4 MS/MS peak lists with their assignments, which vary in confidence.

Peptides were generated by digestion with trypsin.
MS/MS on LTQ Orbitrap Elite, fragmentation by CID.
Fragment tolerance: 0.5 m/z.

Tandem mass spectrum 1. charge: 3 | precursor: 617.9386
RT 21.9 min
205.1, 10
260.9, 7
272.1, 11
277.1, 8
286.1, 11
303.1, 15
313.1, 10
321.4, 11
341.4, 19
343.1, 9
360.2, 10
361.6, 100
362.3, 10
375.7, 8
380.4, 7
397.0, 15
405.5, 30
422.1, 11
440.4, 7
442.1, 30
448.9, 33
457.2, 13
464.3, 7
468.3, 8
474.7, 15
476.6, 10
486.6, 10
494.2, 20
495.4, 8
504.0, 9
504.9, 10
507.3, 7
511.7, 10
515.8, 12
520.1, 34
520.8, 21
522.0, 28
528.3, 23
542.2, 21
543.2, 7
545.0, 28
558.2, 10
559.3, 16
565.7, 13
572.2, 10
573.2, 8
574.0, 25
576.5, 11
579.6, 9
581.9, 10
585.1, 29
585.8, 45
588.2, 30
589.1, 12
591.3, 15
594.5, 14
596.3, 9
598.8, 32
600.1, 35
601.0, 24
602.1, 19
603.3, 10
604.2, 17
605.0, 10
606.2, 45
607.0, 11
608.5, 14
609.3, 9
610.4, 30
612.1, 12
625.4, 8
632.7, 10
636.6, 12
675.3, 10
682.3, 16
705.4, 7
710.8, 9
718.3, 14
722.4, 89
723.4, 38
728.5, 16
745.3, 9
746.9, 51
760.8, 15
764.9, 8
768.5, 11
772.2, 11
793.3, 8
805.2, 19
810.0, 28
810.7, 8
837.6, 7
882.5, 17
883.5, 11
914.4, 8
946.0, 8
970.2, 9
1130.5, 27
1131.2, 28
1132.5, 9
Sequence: QC[Carbamidomethyl]APPQQC[Carbamidomethyl]C[Carbamidomethyl]PPPQQR - 99%
Identified fragments:
* 303.1 = y2 +QR
* 528.3 = y4 +PQ
* 625.4 = y5 +P
* 722.4 = y6 +P
* 361.6 = y6^2+
* 882.5 = y7 +C[Carbamidomethyl]
* 442.1 = y7^2+
* 522.0 = y8^2+ +C[Carbamidomethyl]
* 585.8 = y9^2+ +Q
* 746.9 = y12^2+ +PPQ
* 360.2 = b3 +QC[Carbamidomethyl]A
* 457.2 = b4 +P
* 682.3 = b6 +PQ
* 405.5 = b7^2+ +Q
* 970.2 = b8 +C[Carbamidomethyl]
* 1130.5 = b9 +C[Carbamidomethyl]
* 565.7 = b9^2+
* 705.4 = y6-17
* 272.1 = b2-17
* 343.1 = b3-17
* 793.3 = b7-17
* 612.1 = precursor-18^3+
* 723.4 = y6 isotope
* 883.5 = y7 isotope

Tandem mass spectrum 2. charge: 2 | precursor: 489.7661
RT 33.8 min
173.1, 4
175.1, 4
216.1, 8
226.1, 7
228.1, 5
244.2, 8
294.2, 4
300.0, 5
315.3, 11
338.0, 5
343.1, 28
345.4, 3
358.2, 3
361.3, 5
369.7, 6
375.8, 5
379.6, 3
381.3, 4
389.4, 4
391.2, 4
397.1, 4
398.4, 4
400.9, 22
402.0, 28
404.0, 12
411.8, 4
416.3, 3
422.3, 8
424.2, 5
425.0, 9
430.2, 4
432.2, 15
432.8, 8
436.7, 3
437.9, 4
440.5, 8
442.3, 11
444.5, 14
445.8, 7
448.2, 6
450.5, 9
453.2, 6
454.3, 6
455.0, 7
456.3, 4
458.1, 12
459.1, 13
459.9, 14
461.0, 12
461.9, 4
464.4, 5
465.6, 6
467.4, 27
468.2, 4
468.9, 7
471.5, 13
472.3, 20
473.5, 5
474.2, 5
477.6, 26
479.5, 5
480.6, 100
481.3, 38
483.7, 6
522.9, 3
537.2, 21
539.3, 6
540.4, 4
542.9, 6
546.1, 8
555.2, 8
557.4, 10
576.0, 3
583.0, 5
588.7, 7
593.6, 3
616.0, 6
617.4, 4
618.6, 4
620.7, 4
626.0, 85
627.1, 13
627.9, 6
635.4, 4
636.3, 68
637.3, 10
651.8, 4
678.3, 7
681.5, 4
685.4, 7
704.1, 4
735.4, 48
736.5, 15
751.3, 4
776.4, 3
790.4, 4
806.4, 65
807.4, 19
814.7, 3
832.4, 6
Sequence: ATAVVDGAFK - 99%
Identified fragments:
* 294.2 = y2 +FK
* 537.2 = y5 +DGA
* 636.3 = y6 +V
* 735.4 = y7 +V
* 806.4 = y8 +A
* 404.0 = y8^2+
* 173.1 = b2 +AT
* 244.2 = b3 +A
* 343.1 = b4 +V
* 442.3 = b5 +V
* 557.4 = b6 +D
* 685.4 = b8 +GA
* 832.4 = b9 +F
* 226.1 = b3-18
* 424.2 = b5-18
* 539.3 = b6-18
* 216.1 = a3
* 480.6 = precursor-18^2+
* 637.3 = y6 isotope
* 736.5 = y7 isotope
* 807.4 = y8 isotope

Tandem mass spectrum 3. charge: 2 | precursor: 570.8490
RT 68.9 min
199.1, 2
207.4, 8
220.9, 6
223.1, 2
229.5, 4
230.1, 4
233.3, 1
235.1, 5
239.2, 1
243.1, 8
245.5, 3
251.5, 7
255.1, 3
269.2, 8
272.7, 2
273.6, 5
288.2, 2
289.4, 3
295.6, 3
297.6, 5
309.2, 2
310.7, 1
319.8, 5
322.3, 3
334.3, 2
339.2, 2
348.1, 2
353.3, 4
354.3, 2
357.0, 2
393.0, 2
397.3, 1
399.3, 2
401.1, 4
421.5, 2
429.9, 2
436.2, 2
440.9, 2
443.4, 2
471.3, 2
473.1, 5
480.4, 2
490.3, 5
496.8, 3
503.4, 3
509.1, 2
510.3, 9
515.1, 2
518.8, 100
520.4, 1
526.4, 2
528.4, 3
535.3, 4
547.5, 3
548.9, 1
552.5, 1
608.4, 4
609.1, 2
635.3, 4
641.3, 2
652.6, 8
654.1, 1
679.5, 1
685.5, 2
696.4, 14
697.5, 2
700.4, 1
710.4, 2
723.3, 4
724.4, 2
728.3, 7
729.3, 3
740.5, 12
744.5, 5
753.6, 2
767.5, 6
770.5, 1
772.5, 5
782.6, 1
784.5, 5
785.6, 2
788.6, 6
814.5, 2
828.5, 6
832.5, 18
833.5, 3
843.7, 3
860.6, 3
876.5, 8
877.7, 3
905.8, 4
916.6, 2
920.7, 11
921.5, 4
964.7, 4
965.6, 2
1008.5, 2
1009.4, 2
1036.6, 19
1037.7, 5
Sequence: DIQLARRIR - 35%; else MPKNAVVILR - 10%
Identified fragments (first sequence):
* 784.5 = y6
* 767.5 = y6-17
* 339.2 = b3-18
* 785.6 = y6 isotope

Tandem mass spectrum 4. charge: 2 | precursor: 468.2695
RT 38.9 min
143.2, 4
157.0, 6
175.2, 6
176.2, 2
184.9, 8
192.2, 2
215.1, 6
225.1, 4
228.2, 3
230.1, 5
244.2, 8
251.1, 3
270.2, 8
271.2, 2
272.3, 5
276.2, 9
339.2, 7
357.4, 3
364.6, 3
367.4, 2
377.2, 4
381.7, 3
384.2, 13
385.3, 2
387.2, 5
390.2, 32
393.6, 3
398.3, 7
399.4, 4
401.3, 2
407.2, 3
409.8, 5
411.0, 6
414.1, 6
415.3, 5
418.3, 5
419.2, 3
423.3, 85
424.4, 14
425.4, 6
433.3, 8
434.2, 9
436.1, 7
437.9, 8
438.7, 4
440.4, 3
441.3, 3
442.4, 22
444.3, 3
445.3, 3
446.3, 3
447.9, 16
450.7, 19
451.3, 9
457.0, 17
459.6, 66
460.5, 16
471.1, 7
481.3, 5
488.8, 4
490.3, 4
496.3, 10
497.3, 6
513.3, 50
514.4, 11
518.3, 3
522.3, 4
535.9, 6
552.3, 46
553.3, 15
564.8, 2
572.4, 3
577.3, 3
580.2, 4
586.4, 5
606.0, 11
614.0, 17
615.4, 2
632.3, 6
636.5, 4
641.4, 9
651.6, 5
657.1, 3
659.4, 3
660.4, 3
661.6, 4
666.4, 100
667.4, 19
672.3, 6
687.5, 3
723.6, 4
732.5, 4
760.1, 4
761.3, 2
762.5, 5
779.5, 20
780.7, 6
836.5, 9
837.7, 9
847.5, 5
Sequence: unidentified